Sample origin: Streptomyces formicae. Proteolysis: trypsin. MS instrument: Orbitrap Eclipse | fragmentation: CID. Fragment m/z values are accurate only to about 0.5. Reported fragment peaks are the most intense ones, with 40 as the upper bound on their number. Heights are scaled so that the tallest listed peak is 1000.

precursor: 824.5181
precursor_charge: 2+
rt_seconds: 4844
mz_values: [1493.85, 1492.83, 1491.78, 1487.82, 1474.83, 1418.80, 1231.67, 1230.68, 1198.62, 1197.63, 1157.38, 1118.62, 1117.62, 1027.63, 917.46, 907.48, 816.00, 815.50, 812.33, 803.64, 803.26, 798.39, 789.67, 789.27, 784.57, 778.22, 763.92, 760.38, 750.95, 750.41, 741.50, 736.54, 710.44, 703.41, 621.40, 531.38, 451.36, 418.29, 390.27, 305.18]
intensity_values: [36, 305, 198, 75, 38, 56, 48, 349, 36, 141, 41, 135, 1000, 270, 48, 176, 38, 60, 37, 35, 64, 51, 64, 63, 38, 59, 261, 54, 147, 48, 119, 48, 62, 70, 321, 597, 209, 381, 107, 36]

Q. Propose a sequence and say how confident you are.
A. (tmtpro)-IIPIGNDGIK(tmtpro) [99%]

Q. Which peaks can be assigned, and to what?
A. 1117.62 is y8; 531.38 is b2; 418.29 is b1; 1230.68 is y9; 621.40 is y3; 1027.63 is b7; 451.36 is y1; 907.48 is y6; 1197.63 is b9; 1118.62 is y8 M+1; 741.50 is b4; 390.27 is a1; 815.50 is precursor-H2O++; 798.39 is b5; 736.54 is y4; 1231.67 is y9 M+1; 1198.62 is b9 M+1

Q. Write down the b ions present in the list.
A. b1, b2, b4, b5, b7 and b9.